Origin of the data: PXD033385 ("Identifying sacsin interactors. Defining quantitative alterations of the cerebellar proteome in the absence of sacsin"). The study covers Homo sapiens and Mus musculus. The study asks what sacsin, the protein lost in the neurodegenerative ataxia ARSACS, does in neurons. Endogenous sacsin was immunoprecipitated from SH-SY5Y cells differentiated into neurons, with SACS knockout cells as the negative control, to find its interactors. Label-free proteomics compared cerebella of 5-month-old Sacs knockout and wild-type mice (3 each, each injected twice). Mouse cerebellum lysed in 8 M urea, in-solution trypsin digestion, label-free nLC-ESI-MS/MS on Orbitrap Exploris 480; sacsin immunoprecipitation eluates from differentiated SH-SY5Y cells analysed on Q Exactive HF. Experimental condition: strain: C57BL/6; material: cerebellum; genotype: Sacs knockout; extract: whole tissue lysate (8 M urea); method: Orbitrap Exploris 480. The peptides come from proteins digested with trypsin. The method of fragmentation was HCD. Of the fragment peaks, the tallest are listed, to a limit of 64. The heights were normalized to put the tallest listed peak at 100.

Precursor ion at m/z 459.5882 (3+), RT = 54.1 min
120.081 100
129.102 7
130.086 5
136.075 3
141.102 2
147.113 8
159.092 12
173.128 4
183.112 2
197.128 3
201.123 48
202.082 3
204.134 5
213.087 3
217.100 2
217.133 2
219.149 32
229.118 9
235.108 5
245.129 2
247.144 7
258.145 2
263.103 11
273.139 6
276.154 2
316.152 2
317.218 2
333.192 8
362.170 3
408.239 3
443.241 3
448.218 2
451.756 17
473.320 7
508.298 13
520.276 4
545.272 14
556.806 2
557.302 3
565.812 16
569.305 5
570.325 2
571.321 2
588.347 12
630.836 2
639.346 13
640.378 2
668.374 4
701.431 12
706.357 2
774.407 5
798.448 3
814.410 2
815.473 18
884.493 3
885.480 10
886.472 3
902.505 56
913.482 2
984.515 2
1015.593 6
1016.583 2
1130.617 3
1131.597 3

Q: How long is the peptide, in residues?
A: Residues: 12.

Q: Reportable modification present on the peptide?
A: None to report.

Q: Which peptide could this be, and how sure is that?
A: VFDISNLDRLGK
Probability: 99%

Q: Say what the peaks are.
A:
120.081 immonium F
902.505 y8
201.123 internal-IS
219.149 a2
815.473 y7
451.756 y8++
565.812 y10++
639.346 y11++
508.298 y9++
701.431 y6
588.347 y5
263.103 internal-FD
885.480 y8-NH3
229.118 internal-DI
147.113 y1
129.102 y1-H2O
473.320 y4
247.144 b2
1015.593 y9
204.134 y2
130.086 y1-NH3
235.108 internal-FD-CO
173.128 internal-IS-CO
884.493 y8-H2O
202.082 internal-SN
1130.617 y10
798.448 y7-NH3
362.170 b3
557.302 y10-NH3++
408.239 y7++
443.241 y8-NH3++
316.152 internal-DIS
630.836 y11-NH3++
571.321 y5-NH3
183.112 internal-IS-H2O
556.806 y10-H2O++
317.218 y3

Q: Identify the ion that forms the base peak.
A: It is immonium F at m/z 120.081: the immonium ion of phenylalanine.

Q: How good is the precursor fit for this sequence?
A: The calculated m/z is 459.5893, so the error is -2.3 ppm.

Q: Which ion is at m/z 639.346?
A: The peak at m/z 639.346 belongs to y11++, i.e. the last 11 residues (FDISNLDRLGK), charge 2+.